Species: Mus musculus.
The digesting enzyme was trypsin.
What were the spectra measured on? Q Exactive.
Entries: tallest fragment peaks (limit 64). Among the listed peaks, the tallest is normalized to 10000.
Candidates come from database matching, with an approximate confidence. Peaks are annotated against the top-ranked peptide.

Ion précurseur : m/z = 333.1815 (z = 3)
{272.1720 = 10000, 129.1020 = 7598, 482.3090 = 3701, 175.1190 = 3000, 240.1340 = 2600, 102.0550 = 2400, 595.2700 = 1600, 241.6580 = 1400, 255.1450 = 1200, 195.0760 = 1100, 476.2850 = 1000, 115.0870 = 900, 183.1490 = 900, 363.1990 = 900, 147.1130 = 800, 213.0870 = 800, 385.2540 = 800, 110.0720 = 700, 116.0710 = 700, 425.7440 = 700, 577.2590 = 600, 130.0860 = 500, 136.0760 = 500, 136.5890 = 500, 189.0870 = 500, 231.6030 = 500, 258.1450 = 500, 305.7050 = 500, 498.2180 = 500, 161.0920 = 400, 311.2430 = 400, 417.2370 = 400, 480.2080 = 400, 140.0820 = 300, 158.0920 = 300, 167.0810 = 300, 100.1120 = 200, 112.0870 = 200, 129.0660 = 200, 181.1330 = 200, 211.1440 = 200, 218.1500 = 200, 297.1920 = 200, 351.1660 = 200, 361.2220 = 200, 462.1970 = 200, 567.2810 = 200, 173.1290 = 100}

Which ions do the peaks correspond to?
y1 175.1190 | y2 272.1720 | y2++ 136.5890 | y3 385.2540 | y4 482.3090 | y4++ 241.6580 | y5++ 305.7050 | y1-NH3 158.0920 | y2-NH3 255.1450 | y5-NH3++ 297.1920 | y6-H2O++ 361.2220 | y7-H2O++ 425.7440 | b4-H2O 498.2180 | b5-H2O 595.2700 | a1 102.0550 | int. PL-CO 183.1490 | int. PL 211.1440 | int. EK-H2O 240.1340 | int. EK 258.1450 | immonium R-NH3 112.0870

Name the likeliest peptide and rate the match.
{"EEEKPLPR": "confident"}

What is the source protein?
Potassium voltage-gated channel subfamily A member 5 (Kcna5, Q61762), residues 213 to 220.

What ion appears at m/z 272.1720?
m/z 272.1720 is y2: the last 2 residues (PR), charge 1+.